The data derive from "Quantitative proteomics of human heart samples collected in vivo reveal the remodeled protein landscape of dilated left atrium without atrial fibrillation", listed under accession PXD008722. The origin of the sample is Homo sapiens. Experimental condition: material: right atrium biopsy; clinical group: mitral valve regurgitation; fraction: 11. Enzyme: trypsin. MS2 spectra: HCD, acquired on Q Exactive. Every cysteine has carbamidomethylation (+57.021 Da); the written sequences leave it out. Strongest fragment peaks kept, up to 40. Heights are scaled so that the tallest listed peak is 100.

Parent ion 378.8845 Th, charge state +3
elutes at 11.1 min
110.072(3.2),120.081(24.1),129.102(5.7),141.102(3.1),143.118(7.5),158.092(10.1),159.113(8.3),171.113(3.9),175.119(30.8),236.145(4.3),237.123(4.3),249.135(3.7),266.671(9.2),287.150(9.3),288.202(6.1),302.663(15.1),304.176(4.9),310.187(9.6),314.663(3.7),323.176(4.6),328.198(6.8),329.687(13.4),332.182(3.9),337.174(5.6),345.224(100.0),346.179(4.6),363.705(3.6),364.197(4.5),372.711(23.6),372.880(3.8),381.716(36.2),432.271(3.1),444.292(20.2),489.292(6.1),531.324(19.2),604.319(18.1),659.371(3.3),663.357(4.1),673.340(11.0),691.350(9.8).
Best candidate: FRKGDSVGLR (high, 99%)
Modified residues: none | Theoretical neutral mass: 1133.6305 Da | Cleavages seen: 8 of 9 | Protein match: Tight junction protein 1 (TJP1, Q07157) | Residues: 427-436
What each peak is:
110.072(3.2) ?,120.081(24.1) immonium F,129.102(5.7) ?,141.102(3.1) ?,143.118(7.5) internal GL-CO,158.092(10.1) y1-NH3,159.113(8.3) ?,171.113(3.9) internal GL,175.119(30.8) y1,236.145(4.3) b4-H2O++,237.123(4.3) ?,249.135(3.7) ?,266.671(9.2) ?,287.150(9.3) b2-NH3,288.202(6.1) y2,302.663(15.1) b5++,304.176(4.9) b2,310.187(9.6) ?,314.663(3.7) ?,323.176(4.6) ?,328.198(6.8) y3-NH3,329.687(13.4) ?,332.182(3.9) ?,337.174(5.6) b6-H2O++,345.224(100.0) y3,346.179(4.6) b6++,363.705(3.6) ?,364.197(4.5) ?,372.711(23.6) ?,372.880(3.8) parent-H2O+++,381.716(36.2) ?,432.271(3.1) b3,444.292(20.2) y4,489.292(6.1) b4,531.324(19.2) y5,604.319(18.1) b5,659.371(3.3) ?,663.357(4.1) a6,673.340(11.0) b6-H2O,691.350(9.8) b6.